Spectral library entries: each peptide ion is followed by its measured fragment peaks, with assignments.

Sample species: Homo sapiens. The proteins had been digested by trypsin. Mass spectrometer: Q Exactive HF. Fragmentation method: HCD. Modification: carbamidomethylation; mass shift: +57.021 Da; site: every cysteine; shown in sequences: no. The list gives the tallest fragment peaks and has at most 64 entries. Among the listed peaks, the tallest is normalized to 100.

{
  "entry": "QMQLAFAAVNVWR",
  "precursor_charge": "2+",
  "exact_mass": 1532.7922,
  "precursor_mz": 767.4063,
  "msms": {"1274.700": [40, "y11"], "1146.643": [46, "y10"], "1130.483": 10, "1042.492": 10, "1033.560": [100, "y9"], "971.451": 16, "962.522": [95, "y8"], "951.519": 14, "950.513": 13, "843.471": 8, "840.412": 15, "815.455": [57, "y7"], "758.408": [30, "precursor-H2O++"], "744.417": [37, "y6"], "673.375": [21, "y5"], "574.309": [19, "y4"], "555.265": [15, "b5-NH3"], "550.303": 8, "530.225": 13, "501.247": [9, "b4"], "484.221": [27, "b4-NH3"], "483.235": [11, "b4-H2O"], "388.165": [35, "b3"], "371.139": [77, "b3-NH3"], "370.153": [24, "b3-H2O"], "361.197": [9, "y2"], "313.185": [11, "int(QLA)"], "303.086": 29, "260.197": 11, "260.107": [38, "b2"], "258.145": 8, "258.107": 8, "243.080": [13, "b2-NH3"], "242.150": [12, "int(QL)"], "242.097": [26, "b2-H2O"], "240.133": 8, "232.112": [17, "a2"], "227.176": 9, "214.156": [9, "int(QL-CO)"], "214.100": 11, "201.123": 15, "201.087": 10, "199.180": 16, "197.129": 9, "187.108": 10, "185.165": 8, "184.108": 19, "175.119": [23, "y1"], "173.129": 16, "169.097": 9, "167.082": 18, "159.092": [24, "imm(W)"], "147.113": 26, "141.103": 12, "136.076": 73, "130.086": 13, "130.066": 10, "129.103": 33, "129.067": 9, "120.081": [41, "imm(F)"], "110.072": 11, "104.053": [16, "imm(M)"], "102.055": 14, "101.072": [40, "a1"]}
}
Confidence: 99%

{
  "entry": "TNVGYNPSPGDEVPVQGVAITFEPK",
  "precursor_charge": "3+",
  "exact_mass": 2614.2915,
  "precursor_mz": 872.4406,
  "msms": {"1404.615": 24, "1347.596": 10, "1330.590": [25, "b13"], "1285.721": [100, "y12"], "1231.528": [27, "b12"], "1216.552": 45, "1191.567": 12, "1155.621": 27, "1115.499": 34, "1089.597": [48, "y10"], "1077.541": 10, "1072.560": [21, "y10-NH3"], "1042.562": 12, "1028.470": 15, "961.536": [67, "y9"], "957.443": 12, "904.520": [13, "y8"], "863.893": 14, "863.443": 10, "855.454": 13, "833.384": [17, "b8"], "816.359": [13, "b8-NH3"], "805.451": [41, "y7"], "796.348": 12, "789.364": 17, "734.412": [17, "y6"], "727.385": 10, "697.285": 13, "682.306": 23, "649.293": [16, "b6"], "643.363": [46, "y12++"], "632.273": [15, "b6-NH3"], "621.323": [31, "y5"], "583.235": [18, "int(PSPGDE)"], "571.326": 14, "552.317": [13, "int(PVQGVA)"], "536.293": [11, "y10-H2O++"], "535.255": [18, "b5"], "529.212": 11, "520.280": [12, "y4"], "498.222": [20, "int(PGDEV)"], "453.212": 21, "433.242": [12, "int(AITF)"], "399.151": [31, "int(PGDE)"], "398.169": 15, "382.211": [11, "int(PVQG)"], "355.200": [11, "y3-H2O"], "341.145": 27, "325.187": [33, "int(PVQ)"], "315.166": [11, "b3"], "305.182": 17, "303.100": 15, "270.109": [17, "int(PGD)"], "244.166": [47, "y2"], "216.098": [34, "b2"], "213.088": 15, "197.129": [40, "int(VP)"], "175.120": 22, "169.134": [49, "int(VP-CO)"], "147.113": [19, "y1"], "136.076": [23, "imm(Y)"], "129.103": [31, "y1-H2O"], "120.081": [26, "imm(F)"], "101.072": [22, "imm(Q)"]}
}
Confidence: 99%